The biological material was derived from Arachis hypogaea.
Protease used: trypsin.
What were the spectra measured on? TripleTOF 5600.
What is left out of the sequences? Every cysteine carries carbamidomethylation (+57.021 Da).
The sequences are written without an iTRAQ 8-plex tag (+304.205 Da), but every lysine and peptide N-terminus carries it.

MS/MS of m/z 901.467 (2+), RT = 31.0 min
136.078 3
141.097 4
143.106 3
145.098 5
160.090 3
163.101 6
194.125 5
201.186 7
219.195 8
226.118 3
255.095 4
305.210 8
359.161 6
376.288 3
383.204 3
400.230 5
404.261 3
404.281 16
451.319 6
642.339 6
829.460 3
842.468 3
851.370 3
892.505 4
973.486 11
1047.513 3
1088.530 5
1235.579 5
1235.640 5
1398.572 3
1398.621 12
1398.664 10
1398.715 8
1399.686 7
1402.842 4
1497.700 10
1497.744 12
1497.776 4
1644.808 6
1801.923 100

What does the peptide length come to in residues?
It contains 14 residues.

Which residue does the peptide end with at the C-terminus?
Arginine, i.e. R.

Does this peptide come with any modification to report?
Nope.

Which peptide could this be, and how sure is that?
VYFDMSIGGQPAGR, 0.99

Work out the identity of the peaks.
400.230: y4; 642.339: y7; 973.486: y10; 1088.530: y11; 1235.579: y12; 1398.664: y13; 404.281: b1; 1047.513: b6; 383.204: y4-NH3; 376.288: a1; 1801.923: p; 226.118: int. PAG; 136.078: Imm-Y; 305.210: cleaved tag

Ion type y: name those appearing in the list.
y4, y7, y10, y11, y12 and y13.